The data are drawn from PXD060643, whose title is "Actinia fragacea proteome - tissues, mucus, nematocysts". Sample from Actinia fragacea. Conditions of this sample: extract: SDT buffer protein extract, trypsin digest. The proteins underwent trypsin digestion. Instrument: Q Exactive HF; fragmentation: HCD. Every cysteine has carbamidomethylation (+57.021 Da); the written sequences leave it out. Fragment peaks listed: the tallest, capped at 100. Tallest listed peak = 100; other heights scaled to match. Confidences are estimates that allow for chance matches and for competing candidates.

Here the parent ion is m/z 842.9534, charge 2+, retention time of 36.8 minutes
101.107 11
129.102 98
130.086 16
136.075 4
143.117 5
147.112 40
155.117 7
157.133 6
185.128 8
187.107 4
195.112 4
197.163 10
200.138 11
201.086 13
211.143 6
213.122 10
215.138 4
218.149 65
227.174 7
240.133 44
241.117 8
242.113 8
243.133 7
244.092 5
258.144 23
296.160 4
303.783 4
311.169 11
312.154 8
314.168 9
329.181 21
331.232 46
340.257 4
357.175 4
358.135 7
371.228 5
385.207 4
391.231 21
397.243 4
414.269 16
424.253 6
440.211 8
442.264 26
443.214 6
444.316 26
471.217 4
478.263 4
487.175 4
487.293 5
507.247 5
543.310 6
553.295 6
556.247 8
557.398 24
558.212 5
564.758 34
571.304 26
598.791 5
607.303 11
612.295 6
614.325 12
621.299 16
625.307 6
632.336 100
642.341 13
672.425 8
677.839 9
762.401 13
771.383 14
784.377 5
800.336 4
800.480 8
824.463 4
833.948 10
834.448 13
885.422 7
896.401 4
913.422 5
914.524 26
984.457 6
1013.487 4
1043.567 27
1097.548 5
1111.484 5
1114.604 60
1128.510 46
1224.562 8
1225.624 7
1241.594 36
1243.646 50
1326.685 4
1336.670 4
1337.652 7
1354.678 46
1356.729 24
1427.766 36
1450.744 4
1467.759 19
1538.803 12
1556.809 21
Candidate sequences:
  KEALEAENQDLLLAK, probability 0.99
Modifications: none
Formula: C73H125N19O26
Mass error: -7.2 ppm
Matched intensity: 80%
Bonds covered: 14 of 14
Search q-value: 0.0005
Labelled peaks: 101.107: a1 | 129.102: y1-H2O | 130.086: y1-NH3 | 147.112: y1 | 157.133: int AL-CO | 185.128: int AL | 200.138: y2-H2O | 201.086: int EA | 215.138: int LE-CO | 218.149: y2 | 227.174: int LL | 240.133: b2-H2O | 241.117: b2-NH3 | 243.133: int LE | 244.092: int EN | 258.144: b2 | 296.160: int EAL-H2O | 311.169: b3-H2O | 312.154: b3-NH3 | 314.168: int EAL | 329.181: b3 | 331.232: y3 | 340.257: int LLL | 357.175: int QDL | 358.135: int NQD | 385.207: int ALEA | 414.269: a4 | 424.253: b4-H2O | 442.264: b4 | 443.214: b8++ | 444.316: y4 | 471.217: int NQDL | 487.175: int ENQD | 507.247: b9++ | 543.310: a5 | 553.295: b5-H2O | 556.247: b10-NH3++ | 557.398: y5 | 564.758: b10++ | 571.304: b5 | 612.295: b11-H2O++ | 621.299: b11++ | 642.341: b6 | 672.425: y6 | 677.839: b12++ | 771.383: b7 | 800.480: y7 | 833.948: p-H2O++ | 834.448: p-NH3++ | 885.422: b8 | 914.524: y8 | 1013.487: b9 | 1043.567: y9 | 1111.484: b10-NH3 | 1114.604: y10 | 1128.510: b10 | 1224.562: b11-NH3 | 1241.594: b11 | 1243.646: y11 | 1326.685: a12 | 1336.670: b12-H2O | 1337.652: b12-NH3 | 1354.678: b12 | 1356.729: y12 | 1427.766: y13 | 1450.744: b13-NH3 | 1467.759: b13 | 1538.803: b14 | 1556.809: y14